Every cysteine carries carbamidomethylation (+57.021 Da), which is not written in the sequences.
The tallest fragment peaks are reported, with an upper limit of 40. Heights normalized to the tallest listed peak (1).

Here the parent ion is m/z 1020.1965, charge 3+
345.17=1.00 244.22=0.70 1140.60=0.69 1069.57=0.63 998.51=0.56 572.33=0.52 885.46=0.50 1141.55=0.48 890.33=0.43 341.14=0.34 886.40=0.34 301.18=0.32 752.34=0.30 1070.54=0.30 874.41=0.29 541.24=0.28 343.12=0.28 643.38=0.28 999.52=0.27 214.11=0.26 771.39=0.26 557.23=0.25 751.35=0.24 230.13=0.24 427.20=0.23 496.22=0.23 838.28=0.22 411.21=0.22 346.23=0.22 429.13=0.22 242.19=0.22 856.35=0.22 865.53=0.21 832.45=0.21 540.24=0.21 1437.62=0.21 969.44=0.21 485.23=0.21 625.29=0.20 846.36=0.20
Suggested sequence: QLVDTTESLCSLATQASLAALNQANITPK
Assignment confidence: 99%
Modified residues: only the fixed ones
Chemical formula: C129H220N36O47S
Theoretical neutral mass: 3057.5652 Da
Precursor mass error: +0.8 ppm
Intensity explained: 71%
Bond coverage: 14 of 28
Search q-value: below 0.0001
Protein match: Beta-ketoacyl-[acyl-carrier-protein] synthase III (fabH, Q114K0)
Measured neutral mass: 3057.568 Da
Residues the ladder does not order: Q1-L2, D4-T5, T6-S8, L9-L18, P28-K29
Identified fragments: 214.11 [a2+]; 230.13 [y4++]; 242.19 [b2+]; 244.22 [y2+]; 341.14 [b3+]; 345.17 [y3+]; 540.24 [b5-NH3+]; 557.23 [b5+]; 572.33 [y5+]; 625.29 [y6-H2O+]; 643.38 [y6+]; 751.35 [b14-H2O++]; 771.39 [y7+]; 846.36 [a8+]; 856.35 [b8-H2O+ or y17++]; 874.41 [b8+]; 885.46 [y8+]; 886.40 [y8+ isotope]; 969.44 [b9-H2O+]; 998.51 [y9+]; 999.52 [y9+ isotope]; 1069.57 [y10+]; 1070.54 [y10+ isotope]; 1140.60 [y11+]; 1141.55 [y11+ isotope]

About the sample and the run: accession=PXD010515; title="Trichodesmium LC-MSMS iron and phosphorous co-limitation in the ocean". In terms of species, the sample is from Trichodesmium erythraeum IMS101. Conditions of this sample: strain: IMS101. Proteins were proteolysed with trypsin. The measurements were made on Orbitrap Fusion. The fragment scans are low resolution (about ±0.5 m/z).